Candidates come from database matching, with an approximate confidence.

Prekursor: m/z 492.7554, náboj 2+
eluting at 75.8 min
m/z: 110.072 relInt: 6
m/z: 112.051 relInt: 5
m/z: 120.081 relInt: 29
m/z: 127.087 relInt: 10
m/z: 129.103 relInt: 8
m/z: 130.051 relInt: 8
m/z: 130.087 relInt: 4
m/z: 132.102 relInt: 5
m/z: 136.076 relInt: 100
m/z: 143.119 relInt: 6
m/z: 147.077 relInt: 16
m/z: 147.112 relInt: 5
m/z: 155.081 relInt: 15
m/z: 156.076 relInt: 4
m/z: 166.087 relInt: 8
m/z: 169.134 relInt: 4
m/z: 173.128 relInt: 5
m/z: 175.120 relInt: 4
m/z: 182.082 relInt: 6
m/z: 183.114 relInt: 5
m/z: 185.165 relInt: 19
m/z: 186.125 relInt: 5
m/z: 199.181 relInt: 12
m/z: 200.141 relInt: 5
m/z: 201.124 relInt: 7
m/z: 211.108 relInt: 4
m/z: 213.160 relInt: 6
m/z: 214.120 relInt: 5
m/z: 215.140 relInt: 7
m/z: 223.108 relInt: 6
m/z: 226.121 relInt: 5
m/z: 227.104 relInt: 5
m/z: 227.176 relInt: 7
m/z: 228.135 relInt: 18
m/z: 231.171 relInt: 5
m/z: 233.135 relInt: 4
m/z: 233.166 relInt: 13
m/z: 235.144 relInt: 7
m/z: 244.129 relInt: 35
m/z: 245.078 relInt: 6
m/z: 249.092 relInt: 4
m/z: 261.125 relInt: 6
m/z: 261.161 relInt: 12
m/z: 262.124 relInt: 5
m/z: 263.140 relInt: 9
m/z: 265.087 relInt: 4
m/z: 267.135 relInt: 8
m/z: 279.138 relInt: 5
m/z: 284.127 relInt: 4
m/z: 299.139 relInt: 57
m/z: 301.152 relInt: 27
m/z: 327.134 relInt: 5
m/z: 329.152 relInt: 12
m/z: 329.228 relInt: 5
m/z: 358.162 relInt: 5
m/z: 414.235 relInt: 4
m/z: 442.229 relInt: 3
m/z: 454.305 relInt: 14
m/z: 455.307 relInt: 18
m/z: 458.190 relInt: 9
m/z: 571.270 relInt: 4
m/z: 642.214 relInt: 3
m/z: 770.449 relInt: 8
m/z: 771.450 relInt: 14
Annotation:
y1-NH3	130.051
y1	147.077
a2	200.141
b2-NH3	211.108
y2-H2O	226.121
y2-NH3	227.104
b2	228.135
y2	244.129
y3-NH3	284.127
y3	301.152
y4	414.235
b4	442.229
b5	571.270
Candidate: INVDEIGPQ (0.99)
Modifications: none
Elemental formula: C42H69N11O16
Precursor error: +3.9 ppm
Intensity explained: 20%
Bond coverage: 6 of 8
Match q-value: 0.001
Source protein: Hemoglobin, beta adult 2 (hbba2, Q6ZM12)
Protein's organism: Danio rerio
Observed mass: 983.496 Da

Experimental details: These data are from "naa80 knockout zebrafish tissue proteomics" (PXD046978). The sample was sourced from Danio rerio. Digest: trypsin. Instrument: Orbitrap Exploris 480; fragmentation: HCD.